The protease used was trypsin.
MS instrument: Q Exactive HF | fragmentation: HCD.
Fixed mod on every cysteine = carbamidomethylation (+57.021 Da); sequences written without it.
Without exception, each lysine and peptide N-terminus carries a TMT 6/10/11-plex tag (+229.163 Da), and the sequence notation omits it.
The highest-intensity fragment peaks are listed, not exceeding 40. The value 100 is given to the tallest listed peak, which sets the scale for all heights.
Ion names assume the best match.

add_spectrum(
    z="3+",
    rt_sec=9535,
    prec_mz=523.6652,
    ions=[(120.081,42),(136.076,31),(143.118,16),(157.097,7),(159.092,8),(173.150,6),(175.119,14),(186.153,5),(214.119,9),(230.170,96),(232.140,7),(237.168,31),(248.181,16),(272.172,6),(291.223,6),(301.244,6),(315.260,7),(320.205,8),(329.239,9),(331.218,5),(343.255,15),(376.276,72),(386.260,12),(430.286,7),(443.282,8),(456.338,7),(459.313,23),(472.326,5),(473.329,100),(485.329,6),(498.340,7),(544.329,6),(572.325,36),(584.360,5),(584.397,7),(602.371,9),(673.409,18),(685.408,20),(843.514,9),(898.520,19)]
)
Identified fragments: y1 (376.276) | y2 (473.329) | y2++ (237.168) | b1 (329.239) | b2 (443.282) | b3 (572.325) | b4 (685.408) | b7 (898.520) | a1 (301.244) | a3 (544.329) | internal-VG (157.097) | internal-VGG (214.119) | tag ion (230.170)
Possible sequences:
#1 VNEIVGGVVPK (confidence 0.99)
Mods: only the fixed ones | Elemental formula: C66[13C]8H127N15[15N]2O19 | Monoisotopic mass: 1567.9703 Da | Precursor error: +2.2 ppm | Cleavages seen: 7 of 10 | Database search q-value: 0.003 | Observed mass: 1567.974 Da